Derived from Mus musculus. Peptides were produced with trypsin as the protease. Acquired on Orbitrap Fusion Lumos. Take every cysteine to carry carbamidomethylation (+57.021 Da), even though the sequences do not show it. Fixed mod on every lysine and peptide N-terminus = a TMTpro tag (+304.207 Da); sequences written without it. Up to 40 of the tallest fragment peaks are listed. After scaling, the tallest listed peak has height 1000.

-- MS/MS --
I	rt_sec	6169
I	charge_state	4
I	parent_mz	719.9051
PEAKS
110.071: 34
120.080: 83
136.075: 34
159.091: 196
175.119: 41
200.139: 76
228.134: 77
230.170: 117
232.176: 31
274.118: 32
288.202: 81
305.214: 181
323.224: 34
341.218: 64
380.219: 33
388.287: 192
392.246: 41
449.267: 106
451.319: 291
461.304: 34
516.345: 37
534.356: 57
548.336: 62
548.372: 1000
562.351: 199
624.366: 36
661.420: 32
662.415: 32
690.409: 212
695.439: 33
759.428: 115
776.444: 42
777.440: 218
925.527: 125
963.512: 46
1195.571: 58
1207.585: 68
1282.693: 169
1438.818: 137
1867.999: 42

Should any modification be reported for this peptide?
Modifications to report: none.

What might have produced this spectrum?
SGLQSWEDIDKLNSFPK, very strong, 99%

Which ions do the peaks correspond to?
mz,ion
120.080,Imm-F
159.091,Imm-W
200.139,internal-LN-CO
228.134,internal-LN
274.118,internal-SW
305.214,whole tag
392.246,b1
449.267,b2
451.319,y1
534.356,a3
548.336,internal-DK
548.372,y2
562.351,b3
661.420,internal-IDK
662.415,a4
690.409,b4
695.439,y3
759.428,b5-H2O
776.444,internal-DIDK
777.440,b5
963.512,b6
1207.585,b8
1867.999,b11

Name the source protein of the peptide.
Tubulin-specific chaperone cofactor E-like protein (Tbcel, Q8C5W3), residues 237 to 253.

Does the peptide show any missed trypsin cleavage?
1, on the C-terminal side of K11.

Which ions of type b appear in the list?
b1, b2, b3, b4, b5, b6, b8 and b11.